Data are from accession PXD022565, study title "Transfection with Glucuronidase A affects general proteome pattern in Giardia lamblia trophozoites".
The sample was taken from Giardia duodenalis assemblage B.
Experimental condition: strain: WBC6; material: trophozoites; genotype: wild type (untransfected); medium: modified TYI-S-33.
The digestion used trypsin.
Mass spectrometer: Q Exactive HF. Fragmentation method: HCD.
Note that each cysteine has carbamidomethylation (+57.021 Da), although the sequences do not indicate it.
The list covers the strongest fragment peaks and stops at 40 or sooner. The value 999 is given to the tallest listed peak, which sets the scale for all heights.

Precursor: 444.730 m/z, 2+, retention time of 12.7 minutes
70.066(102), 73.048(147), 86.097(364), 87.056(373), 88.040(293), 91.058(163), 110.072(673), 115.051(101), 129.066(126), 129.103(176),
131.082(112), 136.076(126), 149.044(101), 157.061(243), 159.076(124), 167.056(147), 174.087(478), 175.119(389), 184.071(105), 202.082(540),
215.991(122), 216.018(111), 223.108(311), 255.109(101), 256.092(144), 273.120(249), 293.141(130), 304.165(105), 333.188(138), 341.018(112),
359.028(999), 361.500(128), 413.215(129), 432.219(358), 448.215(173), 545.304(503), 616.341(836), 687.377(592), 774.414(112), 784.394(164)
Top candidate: NSAALQER
Match confidence: 99%
Mods: none; Formula: C35H61N13O14; Calculated mass: 887.4461 Da; Explained intensity: 53%; Backbone bonds with an ion: 7 of 7; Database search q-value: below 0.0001; Residues whose order the peaks leave open: none
Marked peaks: {"imm(L/I)": 86.097, "a1": 87.056, "int(SA-CO)": 131.082, "int(SA)": 159.076, "a2": 174.087, "y1": 175.119, "b2-H2O": 184.071, "b2": 202.082, "b3-H2O": 255.109, "b3-NH3": 256.092, "b3": 273.120, "y2": 304.165, "y3": 432.219, "y4": 545.304, "y5": 616.341, "y6": 687.377, "y7": 774.414}